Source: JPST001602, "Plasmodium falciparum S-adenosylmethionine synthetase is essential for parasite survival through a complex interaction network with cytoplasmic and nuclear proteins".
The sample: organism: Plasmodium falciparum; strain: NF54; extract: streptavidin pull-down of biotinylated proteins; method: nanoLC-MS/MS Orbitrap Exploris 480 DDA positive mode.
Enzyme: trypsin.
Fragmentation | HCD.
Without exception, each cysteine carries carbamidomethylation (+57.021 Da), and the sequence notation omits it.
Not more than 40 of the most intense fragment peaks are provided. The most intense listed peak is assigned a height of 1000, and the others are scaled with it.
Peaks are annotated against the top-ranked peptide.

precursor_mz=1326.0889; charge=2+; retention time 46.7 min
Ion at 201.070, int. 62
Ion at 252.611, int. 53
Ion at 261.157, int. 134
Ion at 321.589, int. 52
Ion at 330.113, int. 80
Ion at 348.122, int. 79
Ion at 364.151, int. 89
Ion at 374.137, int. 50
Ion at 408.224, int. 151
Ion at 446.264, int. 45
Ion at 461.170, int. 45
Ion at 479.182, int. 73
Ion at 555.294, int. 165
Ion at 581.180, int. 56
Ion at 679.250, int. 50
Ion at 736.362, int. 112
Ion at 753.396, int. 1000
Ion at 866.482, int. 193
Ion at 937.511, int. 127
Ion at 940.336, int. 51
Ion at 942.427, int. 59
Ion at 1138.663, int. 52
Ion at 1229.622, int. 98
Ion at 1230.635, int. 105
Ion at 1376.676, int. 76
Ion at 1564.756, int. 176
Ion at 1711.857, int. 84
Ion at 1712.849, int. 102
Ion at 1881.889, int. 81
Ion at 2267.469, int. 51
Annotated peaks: b_2-H2O (201.07) | y_2 (261.16) | b_3-H2O (330.11) | b_3 (348.12) | int. SEF (364.15) | y_3 (408.22) | y_4 (555.29) | b_6-H2O (679.25) | y_6-NH3 (736.36) | y_6 (753.40) | y_7 (866.48) | y_8 (937.51) | b_8 (940.34) | y_10 (1229.62) | y_10 M+1 (1230.64) | y_11 (1376.68) | y_13 (1564.76) | y_14 (1711.86) | y_14 M+1 (1712.85)
Best hit: MSEFDSNEFSTFYEALPTFFNK
Posterior probability: 99%
Could also be: n/a
Molecular formula: C123H167N25O39S
Calculated mass: 2650.1574 Da
Mass error: +2.2 ppm
Bonds covered: 11 of 21
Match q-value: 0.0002
Order not shown by the fragments: M1-E3, F4-E8, S10-T11, Y13-E14, P17-T18, N21-K22